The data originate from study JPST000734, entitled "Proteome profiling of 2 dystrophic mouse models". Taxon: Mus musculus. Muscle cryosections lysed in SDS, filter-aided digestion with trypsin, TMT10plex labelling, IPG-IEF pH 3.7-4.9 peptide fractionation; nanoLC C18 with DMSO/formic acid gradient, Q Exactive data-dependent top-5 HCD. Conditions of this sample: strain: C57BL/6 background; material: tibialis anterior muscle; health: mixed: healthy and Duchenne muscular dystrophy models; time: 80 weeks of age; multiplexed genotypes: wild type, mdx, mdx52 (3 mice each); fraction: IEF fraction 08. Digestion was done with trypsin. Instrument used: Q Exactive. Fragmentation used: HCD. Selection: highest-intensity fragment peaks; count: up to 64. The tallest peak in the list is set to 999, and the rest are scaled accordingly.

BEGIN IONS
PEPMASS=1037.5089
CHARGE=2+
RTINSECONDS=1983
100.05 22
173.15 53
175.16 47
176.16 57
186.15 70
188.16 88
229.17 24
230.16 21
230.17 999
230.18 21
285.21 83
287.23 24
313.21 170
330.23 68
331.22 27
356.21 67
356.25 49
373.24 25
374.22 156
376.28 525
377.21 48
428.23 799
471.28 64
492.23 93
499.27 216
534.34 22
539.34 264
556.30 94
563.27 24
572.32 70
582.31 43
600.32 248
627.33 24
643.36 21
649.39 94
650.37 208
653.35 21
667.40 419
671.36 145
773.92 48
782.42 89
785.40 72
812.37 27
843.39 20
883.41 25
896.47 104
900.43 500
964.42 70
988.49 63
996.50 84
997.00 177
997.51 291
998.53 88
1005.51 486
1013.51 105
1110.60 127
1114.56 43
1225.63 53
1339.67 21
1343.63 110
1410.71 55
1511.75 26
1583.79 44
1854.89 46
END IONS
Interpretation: (tmt)-M(ox)DATANDITNDQYK(tmt)
Probability correct: 99%
PTMs: a TMT 6/10/11-plex tag on the N-terminus, oxidation on M1 and a TMT 6/10/11-plex tag on K14
Error: -2.8 ppm
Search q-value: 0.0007
Protein match: Protein disulfide-isomerase A4 (Pdia4, P08003)
Position in protein: 576-589
Taxon: Mus musculus
Neutral mass: 2073.003 Da
Order not shown by the fragments: none
Fragment ions: y1 +K(tmt) (376.28), y2 +Y (539.34), y3 +Q (667.40), y4 +D (782.42), y5 +N (896.47), y6 +T (997.51), y7 +I (1110.60), y8 +D (1225.63), y9 +N (1339.67), y10 +A (1410.71), y11 +T (1511.75), b1 +(tmt)-M(ox) (377.21), b2 +D (492.23), b3 +A (563.27), b7 (964.42), y3-H2O (649.39), y3-NH3 (650.37), b2-CH4SO (428.23), b3-CH4SO (499.27), b4-CH4SO (600.32), b5-CH4SO (671.36), b6-CH4SO (785.40), b7-CH4SO (900.43), b8-CH4SO (1013.51), b9-CH4SO (1114.56), b11-CH4SO (1343.63), precursor-CH4SO^2+ (1005.51), tag ion (230.17)